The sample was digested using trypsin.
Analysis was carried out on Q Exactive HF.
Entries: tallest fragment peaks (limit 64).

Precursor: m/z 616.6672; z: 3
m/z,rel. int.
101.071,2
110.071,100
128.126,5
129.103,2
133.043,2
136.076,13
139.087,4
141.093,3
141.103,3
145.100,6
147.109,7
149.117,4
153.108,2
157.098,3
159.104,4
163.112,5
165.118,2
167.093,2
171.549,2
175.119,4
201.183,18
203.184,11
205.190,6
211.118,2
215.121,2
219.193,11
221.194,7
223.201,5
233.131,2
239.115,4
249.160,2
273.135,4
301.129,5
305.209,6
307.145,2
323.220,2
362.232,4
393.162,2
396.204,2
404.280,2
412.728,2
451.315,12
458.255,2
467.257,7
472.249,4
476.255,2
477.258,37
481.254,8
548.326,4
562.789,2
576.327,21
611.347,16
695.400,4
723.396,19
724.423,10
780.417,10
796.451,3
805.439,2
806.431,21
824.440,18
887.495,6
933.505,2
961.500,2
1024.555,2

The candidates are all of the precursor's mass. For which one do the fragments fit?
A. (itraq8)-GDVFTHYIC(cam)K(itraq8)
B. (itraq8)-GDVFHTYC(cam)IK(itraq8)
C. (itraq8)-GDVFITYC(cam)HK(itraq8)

Choose A, (itraq8)-GDVFTHYIC(cam)K(itraq8). The counts of b and y ions that match are 13 for A, 10 for B and 5 for C.

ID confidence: 0.99
Peak labels: Imm-H 110.071, Imm-C(cam) 133.043, Imm-Y 136.076, int(HY-CO) 273.135, int(HY) 301.129, cleaved tag 305.209, b1 362.232, y1 451.315, b6-H2O^2 472.249, b2 477.258, b6^2 481.254, a3 548.326, b7^2 562.789, b3 576.327, y2 611.347, a4 695.400, b4 723.396, y3 724.423, a5 796.451, b5-H2O 806.431, b5 824.440, y4 887.495, a6 933.505, b6 961.500, y5 1024.555